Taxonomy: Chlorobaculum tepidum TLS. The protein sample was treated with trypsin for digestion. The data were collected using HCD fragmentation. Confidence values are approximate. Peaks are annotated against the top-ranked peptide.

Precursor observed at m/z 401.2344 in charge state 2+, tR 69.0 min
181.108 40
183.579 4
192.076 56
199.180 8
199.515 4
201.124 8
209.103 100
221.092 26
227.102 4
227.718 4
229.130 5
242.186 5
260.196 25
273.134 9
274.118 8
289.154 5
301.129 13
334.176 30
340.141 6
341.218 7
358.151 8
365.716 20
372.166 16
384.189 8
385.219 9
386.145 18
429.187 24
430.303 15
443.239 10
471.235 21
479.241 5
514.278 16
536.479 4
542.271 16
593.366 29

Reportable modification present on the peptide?
No, there is none to report.

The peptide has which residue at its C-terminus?
Lysine (K)

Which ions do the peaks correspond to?
181.11 = a(2)+; 209.10 = b(2)+; 221.09 = int(YG); 242.19 = y(2)-H2O+; 260.20 = y(2)+; 273.13 = int(HY-CO); 301.13 = int(HY); 334.18 = int(YGL); 358.15 = int(HYG); 365.72 = y(6)++; 372.17 = b(3)+; 429.19 = b(4)+; 430.30 = y(4)+; 471.24 = int(HYGL); 514.28 = a(5)+; 542.27 = b(5)+; 593.37 = y(5)+

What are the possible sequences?
AHYGLLK [secure, 99%]

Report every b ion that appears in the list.
b2, b3, b4 and b5.

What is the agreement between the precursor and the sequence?
The calculated m/z equals 401.2345; accordingly, the error equals -0.3 ppm.

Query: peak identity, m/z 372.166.
That peak, m/z 372.166, is b(3)+: the first 3 residues (AHY), charge 1+.